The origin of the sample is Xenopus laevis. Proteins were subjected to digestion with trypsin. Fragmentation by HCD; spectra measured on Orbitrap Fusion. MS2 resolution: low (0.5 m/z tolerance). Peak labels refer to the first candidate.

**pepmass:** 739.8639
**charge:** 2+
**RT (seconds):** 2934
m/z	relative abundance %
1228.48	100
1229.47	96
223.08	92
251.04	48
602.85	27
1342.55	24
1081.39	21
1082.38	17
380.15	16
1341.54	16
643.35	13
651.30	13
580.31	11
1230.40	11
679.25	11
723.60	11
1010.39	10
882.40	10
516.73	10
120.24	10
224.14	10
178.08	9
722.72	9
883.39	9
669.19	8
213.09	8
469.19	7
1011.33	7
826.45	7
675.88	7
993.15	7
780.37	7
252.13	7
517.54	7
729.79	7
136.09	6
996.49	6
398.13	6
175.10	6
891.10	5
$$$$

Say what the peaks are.
1228.48 is y10, 1229.47 is y10 13C, 223.08 is a2, 251.04 is b2, 1081.39 is y9, 1082.38 is y9 13C, 380.15 is b3-H2O, 1341.54 is y11, 580.31 is b5-NH3, 1010.39 is y8 or b9, 882.40 is y7, 669.19 is y5, 136.09 is imm. Y, 398.13 is b3, 175.10 is y1

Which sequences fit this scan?
HIFAQNVAEYMR, probability 0.99

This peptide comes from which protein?
Large ribosomal subunit protein uL18A (rpl5-a, P15125), residues 198 to 209; the same sequence is also encoded elsewhere (other genes: 2).